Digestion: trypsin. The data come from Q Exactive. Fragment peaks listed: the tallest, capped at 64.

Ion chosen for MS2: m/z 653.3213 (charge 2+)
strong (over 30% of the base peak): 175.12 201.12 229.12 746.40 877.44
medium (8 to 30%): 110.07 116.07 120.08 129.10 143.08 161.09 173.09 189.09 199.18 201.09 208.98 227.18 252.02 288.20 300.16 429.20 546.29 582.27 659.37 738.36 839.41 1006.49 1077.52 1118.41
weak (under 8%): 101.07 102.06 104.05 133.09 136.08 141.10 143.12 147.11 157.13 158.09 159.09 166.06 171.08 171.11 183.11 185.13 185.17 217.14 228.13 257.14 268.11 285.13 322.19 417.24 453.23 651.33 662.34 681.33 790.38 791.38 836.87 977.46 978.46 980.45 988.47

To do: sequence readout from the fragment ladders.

Neutral precursor mass: 1304.628 Da, from m/z 653.3213 at charge 2+.

y series from the C-terminal end, starting value H2O + H+ (19.018):
y1 175.12: +156.10 = R
y2 288.20: +113.08 = L/I
y3 417.24: +129.04 = E
y4 546.29: +129.05 = E
y5 659.37: +113.08 = L/I
y6 746.40: +87.03 = S
y7 877.44: +131.04 = M
y8 1006.49: +129.05 = E
y9 1077.52: +71.03 = A
The last y ion falls 228.12 short of MH+, which corresponds to tentatively D + L/I, or E + V, order unknown

From the N-terminus, the b series, with one proton (1.007) as its origin:
b2 229.12: +228.11 = tentatively D + L/I, or E + V, or M + P, order unknown
b3 300.16: +71.04 = A
b4 429.20: +129.04 = E

Reading, N- to C-terminus: [228.11]AEMSLEELR (unresolved stretches are given as masses). L is written for L/I.

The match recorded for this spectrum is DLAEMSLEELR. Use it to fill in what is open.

- DL: calculated 228.111, observed 228.11
The peptide's calculated mass is 1304.628 Da.

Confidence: near certain
Annotated peaks: [(102.06, "immonium E"), (104.05, "immonium M"), (157.13, "internal LA-CO"), (158.09, "y1-NH3+"), (173.09, "internal AE-CO"), (175.12, "y1+"), (185.13, "internal LA"), (201.09, "internal AE"), (201.12, "a2+"), (229.12, "b2+"), (288.20, "y2+"), (300.16, "b3+"), (417.24, "y3+"), (429.20, "b4+"), (546.29, "y4+"), (659.37, "y5+"), (746.40, "y6+"), (877.44, "y7+"), (988.47, "y8-H2O+"), (1006.49, "y8+"), (1077.52, "y9+")]